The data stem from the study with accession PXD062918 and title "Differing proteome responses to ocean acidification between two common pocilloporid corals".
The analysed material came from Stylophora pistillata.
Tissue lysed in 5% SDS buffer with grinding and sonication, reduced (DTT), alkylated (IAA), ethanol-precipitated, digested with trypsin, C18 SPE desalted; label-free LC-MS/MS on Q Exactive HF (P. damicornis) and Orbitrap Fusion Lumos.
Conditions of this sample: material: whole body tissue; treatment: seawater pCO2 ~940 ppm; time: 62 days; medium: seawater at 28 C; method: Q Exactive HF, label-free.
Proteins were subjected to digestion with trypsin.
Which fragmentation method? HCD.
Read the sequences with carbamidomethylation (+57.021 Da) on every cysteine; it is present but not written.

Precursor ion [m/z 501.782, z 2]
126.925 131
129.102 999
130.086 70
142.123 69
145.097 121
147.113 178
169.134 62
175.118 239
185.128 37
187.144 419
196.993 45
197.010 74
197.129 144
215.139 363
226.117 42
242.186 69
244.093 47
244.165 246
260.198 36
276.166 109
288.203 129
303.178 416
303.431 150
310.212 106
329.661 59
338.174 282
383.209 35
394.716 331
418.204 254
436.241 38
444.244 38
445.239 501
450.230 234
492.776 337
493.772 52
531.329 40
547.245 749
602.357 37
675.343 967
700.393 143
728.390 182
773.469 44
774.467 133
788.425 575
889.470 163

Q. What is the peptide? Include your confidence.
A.
  LTIKEDGAR (confidence 0.99)

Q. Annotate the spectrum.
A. {"y1+": 175.12, "a2+": 187.14, "b2-H2O+": 197.13, "b2+": 215.14, "IK internal": 242.19, "DGA internal": 244.09, "y3+": 303.18, "b3-H2O+": 310.21, "y6-NH3++": 329.66, "y6++": 338.17, "y7++": 394.72, "y4+": 418.20, "y8-H2O++": 436.24, "y8++": 445.24, "prec-H2O++": 492.78, "y5+": 547.25, "y6+": 675.34, "b6+": 700.39, "y7+": 788.43, "y8+": 889.47}

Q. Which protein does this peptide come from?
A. Phosphate carrier protein, mitochondrial (Slc25a3, A0A2B4S317), residues 99 to 107.

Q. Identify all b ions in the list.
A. b2 and b6.

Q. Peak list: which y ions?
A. y1, y3, y4, y5, y6, y7 and y8.